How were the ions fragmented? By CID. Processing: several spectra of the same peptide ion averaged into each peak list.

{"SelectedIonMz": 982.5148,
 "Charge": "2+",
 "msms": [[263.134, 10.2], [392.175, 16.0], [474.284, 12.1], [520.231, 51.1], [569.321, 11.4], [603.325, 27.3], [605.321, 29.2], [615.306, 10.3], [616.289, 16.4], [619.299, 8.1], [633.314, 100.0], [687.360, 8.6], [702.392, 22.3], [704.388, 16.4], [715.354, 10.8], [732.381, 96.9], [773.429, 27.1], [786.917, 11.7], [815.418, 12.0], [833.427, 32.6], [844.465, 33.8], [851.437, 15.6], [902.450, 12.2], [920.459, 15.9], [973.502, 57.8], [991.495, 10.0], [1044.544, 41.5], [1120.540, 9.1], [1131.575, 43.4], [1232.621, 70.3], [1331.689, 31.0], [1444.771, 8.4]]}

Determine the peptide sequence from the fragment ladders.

The uncharged mass of the precursor at m/z 982.5148 (2+) is 1963.015 Da.

Series: y; read from: C-terminus; start: water plus a proton (19.018):
y 474.284: +455.266 = an unassigned stretch
y 603.325: +129.041 = E
y 702.392: +99.067 = V
y 773.429: +71.037 = A
y 844.465: +71.036 = A
y 973.502: +129.037 = E
y 1044.544: +71.042 = A
y 1131.575: +87.031 = S
y 1232.621: +101.046 = T
y 1331.689: +99.068 = V
y 1444.771: +113.082 = L/I
Between the last y ion and the whole peptide (MH+): 519.25 = an unassigned stretch

Reading from the N-terminal end, the b series starts at a proton (1.007):
b2 263.134: +262.127 = a gap, perhaps V + Y
b3 392.175: +129.041 = E
b4 520.231: +128.056 = Q
b5 633.314: +113.083 = L/I
b6 732.381: +99.067 = V
b7 833.427: +101.046 = T
b8 920.459: +87.032 = S
b9 991.495: +71.036 = A
b10 1120.540: +129.045 = E

Together the steps give {262.127}EQLVTSAEAAVE{455.266}, with each open stretch written as its mass. Mass does not tell L from I, so L stands for either.

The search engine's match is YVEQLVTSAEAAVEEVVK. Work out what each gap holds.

YV accounts for the 262.127 gap (calc. 262.132).
EVVK accounts for the 455.266 gap (calc. 455.274).
Total: 1963.015 Da calculated, 1963.015 Da from the precursor.

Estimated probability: 99%
Matched peaks: b2 (263.134), b3 (392.175), y4 (474.284), b4 (520.231), y5 (603.325), a5 (605.321), b5-H2O (615.306), b5-NH3 (616.289), b5 (633.314), y6 (702.392), a6 (704.388), b6-NH3 (715.354), b6 (732.381), y7 (773.429), y15 2+ (786.917), b7-H2O (815.418), b7 (833.427), y8 (844.465), y16 2+ (851.437), b8-H2O (902.450), b8 (920.459), y9 (973.502), b9 (991.495), y10 (1044.544), b10 (1120.540), y11 (1131.575), y12 (1232.621), y13 (1331.689), y14 (1444.771)